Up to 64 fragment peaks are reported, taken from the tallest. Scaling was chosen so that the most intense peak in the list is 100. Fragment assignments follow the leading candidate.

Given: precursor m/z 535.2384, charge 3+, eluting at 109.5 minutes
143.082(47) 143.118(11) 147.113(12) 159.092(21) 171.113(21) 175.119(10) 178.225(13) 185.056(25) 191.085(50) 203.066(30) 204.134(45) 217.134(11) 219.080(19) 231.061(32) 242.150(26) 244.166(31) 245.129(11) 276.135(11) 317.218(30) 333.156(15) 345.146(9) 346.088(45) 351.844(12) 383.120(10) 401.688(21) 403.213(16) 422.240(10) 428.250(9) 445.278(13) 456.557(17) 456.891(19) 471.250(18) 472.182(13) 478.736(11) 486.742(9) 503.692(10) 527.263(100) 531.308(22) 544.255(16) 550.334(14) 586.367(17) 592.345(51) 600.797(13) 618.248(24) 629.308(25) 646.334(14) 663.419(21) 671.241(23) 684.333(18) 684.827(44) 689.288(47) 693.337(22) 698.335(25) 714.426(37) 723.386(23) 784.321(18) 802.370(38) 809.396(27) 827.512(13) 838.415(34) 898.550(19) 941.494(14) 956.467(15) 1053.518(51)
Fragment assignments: 147.113 (y(1)); 159.092 (Imm-W); 204.134 (y(2)); 345.146 (y(6)++); 401.688 (y(7)++); 486.742 (y(9)++); 544.255 (y(10)++); 618.248 (y(5)); 671.241 (b(6)-H2O); 689.288 (y(6)); 784.321 (b(7)-H2O); 802.370 (y(7))
Putative peptide: QSDWDGIIAC(mmts)HQGK - 0.99
Modifications: methylthio (MMTS) blocking on C10 | Formula: C67H102N20O22S2 | Monoisotopic mass: 1602.6919 Da | Mass error: +0.9 ppm | Explained intensity: 19% | Bond coverage: 7 of 13 | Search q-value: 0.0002 | Neutral mass: 1602.693 Da
Apparently also in the isolation window: SMQGFPFYDKPMR, charge 3, m/z 535.25; its peaks: 175.119 (y(1)); 219.080 (b(2)); 403.213 (y(3)); 531.308 (y(4)); 646.334 (y(5)); 809.396 (y(6)); 956.467 (y(7)); 1053.518 (y(8))

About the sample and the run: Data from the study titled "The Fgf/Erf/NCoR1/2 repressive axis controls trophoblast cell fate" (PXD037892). Biological source: Mus musculus. Conditions of this sample: strain: TSGFP trophoblast stem cell line; material: trophoblast stem cells; genotype: Tbl1x-3xFlag overexpression; treatment: PD0325901; dose: 3 µM; extract: anti-FLAG co-immunoprecipitation of nuclear extract, on-bead digest; method: Orbitrap Fusion Lumos. Cleaved with trypsin. The fragments were produced by HCD.